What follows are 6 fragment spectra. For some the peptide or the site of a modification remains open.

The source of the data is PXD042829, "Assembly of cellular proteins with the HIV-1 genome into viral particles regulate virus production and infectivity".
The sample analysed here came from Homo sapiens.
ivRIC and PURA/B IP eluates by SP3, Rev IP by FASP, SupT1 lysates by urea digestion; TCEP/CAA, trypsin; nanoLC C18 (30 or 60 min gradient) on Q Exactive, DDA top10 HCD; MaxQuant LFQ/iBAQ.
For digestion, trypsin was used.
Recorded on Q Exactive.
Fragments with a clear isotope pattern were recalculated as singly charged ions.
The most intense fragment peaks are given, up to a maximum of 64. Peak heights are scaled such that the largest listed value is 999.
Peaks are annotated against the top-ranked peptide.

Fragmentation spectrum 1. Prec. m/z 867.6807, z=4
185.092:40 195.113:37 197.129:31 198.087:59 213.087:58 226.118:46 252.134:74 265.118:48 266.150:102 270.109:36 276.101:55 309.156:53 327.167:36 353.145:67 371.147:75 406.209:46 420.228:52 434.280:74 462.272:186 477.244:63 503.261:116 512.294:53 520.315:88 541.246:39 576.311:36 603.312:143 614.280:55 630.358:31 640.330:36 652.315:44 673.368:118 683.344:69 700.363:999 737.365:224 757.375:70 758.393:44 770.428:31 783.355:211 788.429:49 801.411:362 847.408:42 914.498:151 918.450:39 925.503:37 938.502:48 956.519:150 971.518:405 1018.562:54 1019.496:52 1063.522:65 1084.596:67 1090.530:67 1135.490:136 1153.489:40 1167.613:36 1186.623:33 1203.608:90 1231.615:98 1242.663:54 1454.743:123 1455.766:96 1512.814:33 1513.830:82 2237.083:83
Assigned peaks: 185.092 internal-PD-CO, 195.113 internal-PP, 197.129 internal-PV, 213.087 internal-PD, 226.118 internal-PAG, 252.134 internal-PPG, 266.150 internal-PPA, 270.109 internal-PDG, 276.101 b(3), 309.156 b(4)-CH4SO, 327.167 internal-PAGT, 406.209 b(5)-CH4SO, 462.272 internal-PPAPV, 477.244 b(6)-CH4SO, 541.246 b(6), 603.312 y(5), 673.368 b(8)-CH4SO, 683.344 y(6)-NH3, 700.363 y(6), 737.365 b(8), 801.411 y(7), 914.498 y(8), 971.518 y(9), 1063.522 b(12), 1084.596 y(10), 1167.613 b(14)-CH4SO, 1231.615 b(14), 1242.663 y(12), 1454.743 y(14), 2237.083 y(22)
ID: GAM[Oxidation]PPAPVPAGTPAPPGPATMMPDGTLGLTPPTTER (probable, 90%)
Modifications: oxidation on M3
Calculated monoisotopic mass: 3466.6935 Da
Explained intensity: 64%
Bond coverage: 13 of 35

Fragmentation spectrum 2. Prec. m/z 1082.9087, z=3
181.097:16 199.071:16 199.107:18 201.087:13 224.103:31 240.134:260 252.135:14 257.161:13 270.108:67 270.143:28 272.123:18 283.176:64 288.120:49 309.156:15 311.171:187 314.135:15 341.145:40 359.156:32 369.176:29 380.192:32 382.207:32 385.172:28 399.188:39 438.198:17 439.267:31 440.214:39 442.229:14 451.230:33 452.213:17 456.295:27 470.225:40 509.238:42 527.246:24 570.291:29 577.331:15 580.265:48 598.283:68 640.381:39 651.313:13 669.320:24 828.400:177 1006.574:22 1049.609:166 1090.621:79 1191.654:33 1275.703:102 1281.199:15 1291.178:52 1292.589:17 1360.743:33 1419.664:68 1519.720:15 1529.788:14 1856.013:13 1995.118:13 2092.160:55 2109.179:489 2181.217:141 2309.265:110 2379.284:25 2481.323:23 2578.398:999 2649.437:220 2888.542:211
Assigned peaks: 181.097 internal-PT-H2O, 199.071 b(2)-H2O, 199.107 internal-PT, 201.087 internal-AE, 240.134 internal-AAP, 252.135 internal-APT-H2O, 270.108 b(3)-H2O, 270.143 internal-APT, 272.123 internal-AEA, 288.120 b(3), 311.171 internal-AAPA, 341.145 b(4)-H2O, 359.156 b(4), 369.176 internal-AEAP, 399.188 internal-PTAE, 438.198 b(5)-H2O, 439.267 y(4)-NH3, 452.213 internal-PEPQ, 456.295 y(4), 470.225 internal-PTAEA, 509.238 b(6)-H2O, 527.246 b(6), 570.291 a(7), 577.331 internal-PPPSVV, 580.265 b(7)-H2O, 598.283 b(7), 640.381 y(6), 651.313 b(8)-H2O, 669.320 b(8), 1006.574 y(19)^2+, 1049.609 y(10), 1090.621 y(21)^2+, 1275.703 y(12), 1281.199 y(25)-NH3^2+, 1360.743 y(27)^2+, 1995.118 y(19)-NH3, 2092.160 y(20)-NH3, 2109.179 y(20), 2309.265 y(22), 2481.323 y(24), 2578.398 y(25), 2649.437 y(26), 2888.542 y(29)
ID: ESAAPAAAPTAEAPPPSVVTRPEPQALPSPAIR (probable, 90%)
Modifications: none
Calculated monoisotopic mass: 3245.7044 Da
Explained intensity: 81%
Bond coverage: 14 of 32

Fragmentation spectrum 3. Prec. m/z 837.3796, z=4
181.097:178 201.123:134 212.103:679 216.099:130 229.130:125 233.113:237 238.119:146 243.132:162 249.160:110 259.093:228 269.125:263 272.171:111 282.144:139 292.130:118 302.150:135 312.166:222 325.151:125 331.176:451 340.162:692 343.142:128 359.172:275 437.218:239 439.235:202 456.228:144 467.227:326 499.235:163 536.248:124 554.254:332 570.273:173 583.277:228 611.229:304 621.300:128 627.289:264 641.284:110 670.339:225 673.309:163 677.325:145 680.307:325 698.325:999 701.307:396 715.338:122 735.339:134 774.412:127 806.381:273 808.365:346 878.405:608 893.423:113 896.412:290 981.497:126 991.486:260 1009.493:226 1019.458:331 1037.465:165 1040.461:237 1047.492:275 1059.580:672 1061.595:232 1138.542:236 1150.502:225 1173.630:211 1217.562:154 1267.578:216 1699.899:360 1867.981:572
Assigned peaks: 233.113 y(2), 249.160 a(2), 677.325 b(7), 808.365 b(8), 1019.458 b(11), 1150.502 b(12)
ID: LYQSAGGMPGGMPGGFPGGGAPPSGGASSGPTIEEVD (possible, 60%)

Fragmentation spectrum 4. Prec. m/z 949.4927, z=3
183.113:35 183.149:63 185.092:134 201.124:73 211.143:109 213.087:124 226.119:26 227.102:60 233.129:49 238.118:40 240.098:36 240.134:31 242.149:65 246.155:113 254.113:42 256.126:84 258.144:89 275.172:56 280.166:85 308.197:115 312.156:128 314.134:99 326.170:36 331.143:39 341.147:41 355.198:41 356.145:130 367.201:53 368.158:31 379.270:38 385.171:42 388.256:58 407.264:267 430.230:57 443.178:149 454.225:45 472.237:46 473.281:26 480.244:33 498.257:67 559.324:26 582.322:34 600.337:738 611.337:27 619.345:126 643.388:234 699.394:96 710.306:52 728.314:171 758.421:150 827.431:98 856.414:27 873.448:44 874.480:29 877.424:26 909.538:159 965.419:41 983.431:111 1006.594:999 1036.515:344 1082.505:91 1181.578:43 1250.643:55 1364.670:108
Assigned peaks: 183.113 internal-TV-H2O, 183.149 internal-PI-CO, 185.092 b(2), 201.124 internal-TV, 211.143 internal-PI, 213.087 internal-PD, 227.102 internal-PE, 242.149 internal-IQ, 258.144 y(2)-NH3, 275.172 y(2), 308.197 internal-PPI, 312.156 internal-VPD, 314.134 b(3), 326.170 internal-PDI, 355.198 internal-PGTV, 356.145 internal-PEE, 388.256 y(3), 407.264 internal-PPIV, 443.178 b(4), 582.322 y(5)-H2O, 600.337 y(5), 619.345 internal-PPIVPD, 699.394 y(6), 710.306 b(7)-H2O, 728.314 b(7), 874.480 y(17)-NH3^2+, 909.538 y(8), 965.419 b(10)-H2O, 983.431 b(10), 1006.594 y(9), 1082.505 b(11), 1181.578 b(12)
ID: SPEEPSTPGTVVSSPSISTPPIVPDIQK (probable, 90%)
Modifications: none
Calculated monoisotopic mass: 2845.4597 Da
Explained intensity: 68%
Bond coverage: 13 of 27

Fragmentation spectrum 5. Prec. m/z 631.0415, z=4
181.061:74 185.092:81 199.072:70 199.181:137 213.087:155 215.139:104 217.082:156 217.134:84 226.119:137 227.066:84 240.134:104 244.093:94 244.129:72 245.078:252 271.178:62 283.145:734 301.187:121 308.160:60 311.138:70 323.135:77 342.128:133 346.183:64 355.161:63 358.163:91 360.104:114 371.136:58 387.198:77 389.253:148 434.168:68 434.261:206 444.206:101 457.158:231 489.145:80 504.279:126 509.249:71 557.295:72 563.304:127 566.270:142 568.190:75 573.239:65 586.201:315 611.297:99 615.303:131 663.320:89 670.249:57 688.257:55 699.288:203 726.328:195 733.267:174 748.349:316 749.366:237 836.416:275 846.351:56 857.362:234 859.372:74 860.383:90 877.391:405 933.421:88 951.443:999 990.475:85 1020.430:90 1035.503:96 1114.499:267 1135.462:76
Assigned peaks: 217.134 a(2), 244.129 y(4)-NH3^2+, 308.160 y(5)-H2O^2+, 389.253 y(3), 504.279 y(4), 733.267 b(6), 748.349 y(6), 846.351 b(7), 877.391 y(7), 990.475 y(8)
ID: FPDEDEILEKDEALEDEDNKK (probable, 90%)
Modifications: none
Calculated monoisotopic mass: 2520.1391 Da
Explained intensity: 16%
Bond coverage: 7 of 20

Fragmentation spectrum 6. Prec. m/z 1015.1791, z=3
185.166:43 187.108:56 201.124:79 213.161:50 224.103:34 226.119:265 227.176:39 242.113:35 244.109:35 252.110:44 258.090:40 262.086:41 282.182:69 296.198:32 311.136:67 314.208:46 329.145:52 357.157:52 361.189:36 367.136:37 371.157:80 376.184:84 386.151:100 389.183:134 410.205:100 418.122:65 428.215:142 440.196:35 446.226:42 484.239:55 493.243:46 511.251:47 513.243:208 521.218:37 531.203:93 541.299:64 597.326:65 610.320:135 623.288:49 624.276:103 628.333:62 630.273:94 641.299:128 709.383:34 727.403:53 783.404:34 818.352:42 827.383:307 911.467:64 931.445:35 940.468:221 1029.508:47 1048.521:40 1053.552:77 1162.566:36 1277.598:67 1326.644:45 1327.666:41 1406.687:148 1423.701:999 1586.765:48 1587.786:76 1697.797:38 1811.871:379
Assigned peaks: 185.166 internal-VI-CO, 187.108 b(2), 201.124 internal-SI, 213.161 internal-VI, 224.103 internal-PGS-H2O, 226.119 internal-PQ, 227.176 internal-IL, 242.113 internal-PGS, 252.110 internal-HN, 258.090 internal-C[Carbamidomethyl]P, 262.086 internal-TC[Carbamidomethyl], 282.182 b(3)-H2O, 296.198 internal-TVI-H2O, 314.208 internal-TVI, 367.136 internal-HND, 371.157 internal-PGSE, 376.184 y(3), 386.151 internal-C[Carbamidomethyl]PQ, 389.183 internal-PQY, 484.239 internal-PGSEI, 513.243 y(4), 597.326 internal-PGSEIL, 623.288 y(5)-H2O, 624.276 y(5)-NH3, 628.333 b(7)-H2O, 641.299 y(5), 727.403 b(8)-H2O, 827.383 y(6), 940.468 y(7), 1053.552 y(8), 1326.644 y(11), 1406.687 y(12)-NH3, 1423.701 y(12), 1586.765 y(13), 1697.797 y(14)-NH3, 1811.871 y(15)
ID: VSISGTTVILTC[Carbamidomethyl]PQYPGSEILWQHNDK (probable, 90%)
Modifications: carbamidomethylation on C12
Calculated monoisotopic mass: 3042.5121 Da
Explained intensity: 72%
Bond coverage: 11 of 26